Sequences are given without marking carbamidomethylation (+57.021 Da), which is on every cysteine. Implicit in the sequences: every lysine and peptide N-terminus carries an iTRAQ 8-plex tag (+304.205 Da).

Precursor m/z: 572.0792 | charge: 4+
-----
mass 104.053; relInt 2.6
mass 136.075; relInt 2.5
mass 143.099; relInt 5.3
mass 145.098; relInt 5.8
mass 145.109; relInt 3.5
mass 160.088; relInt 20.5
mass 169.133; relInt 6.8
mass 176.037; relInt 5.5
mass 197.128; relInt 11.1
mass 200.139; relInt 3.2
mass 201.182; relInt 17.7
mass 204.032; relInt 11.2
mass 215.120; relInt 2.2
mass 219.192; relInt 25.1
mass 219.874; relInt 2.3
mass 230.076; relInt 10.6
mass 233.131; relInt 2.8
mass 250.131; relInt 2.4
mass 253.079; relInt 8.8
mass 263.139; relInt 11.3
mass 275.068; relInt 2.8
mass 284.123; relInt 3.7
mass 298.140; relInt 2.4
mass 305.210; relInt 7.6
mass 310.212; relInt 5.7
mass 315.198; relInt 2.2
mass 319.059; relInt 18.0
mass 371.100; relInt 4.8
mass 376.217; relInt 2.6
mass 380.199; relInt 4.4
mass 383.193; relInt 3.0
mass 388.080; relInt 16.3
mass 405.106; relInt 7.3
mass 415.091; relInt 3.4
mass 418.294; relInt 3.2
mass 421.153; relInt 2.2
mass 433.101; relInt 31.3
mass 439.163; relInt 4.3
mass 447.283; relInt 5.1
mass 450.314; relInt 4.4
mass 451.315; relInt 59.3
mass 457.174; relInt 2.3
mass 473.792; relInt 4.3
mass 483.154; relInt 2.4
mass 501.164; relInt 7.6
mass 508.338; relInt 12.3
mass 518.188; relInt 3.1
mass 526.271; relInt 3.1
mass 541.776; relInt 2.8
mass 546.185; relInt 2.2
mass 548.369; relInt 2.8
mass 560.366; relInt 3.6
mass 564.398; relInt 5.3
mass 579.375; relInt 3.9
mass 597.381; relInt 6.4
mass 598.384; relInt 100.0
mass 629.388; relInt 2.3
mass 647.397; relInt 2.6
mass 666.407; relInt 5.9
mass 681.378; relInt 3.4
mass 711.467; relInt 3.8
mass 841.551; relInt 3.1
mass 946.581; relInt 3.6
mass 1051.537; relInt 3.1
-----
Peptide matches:
1) AALSAEGM[+15.9949]ILTAAVSAGK, probable, 90%
Elemental formula: C85[13C]14H173N25[15N]2O31S
Calculated mass: 2284.2922 Da
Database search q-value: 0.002
Species: Penaeus vannamei
Order not fixed by the main ion series: A1-A2, A5-M8, I9-V14
Identified fragments: 451.315: y1 +K, 508.338: y2 +G, 579.375: y3 +A, 666.407: y4 +S, 447.283: b2 +AA, 560.366: b3 +L, 647.397: b4 +S, 1051.537: b8, 629.388: b4-H2O, 104.053: imm(M), 305.210: cleaved tag

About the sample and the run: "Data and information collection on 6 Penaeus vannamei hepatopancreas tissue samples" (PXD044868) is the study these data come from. Origin (species): Penaeus vannamei. Recorded for this sample: material: hepatopancreas; treatment: white spot syndrome virus infection; time: 12 h post infection. Proteins were cut into peptides with trypsin. The instrument in this experiment was Q Exactive HF.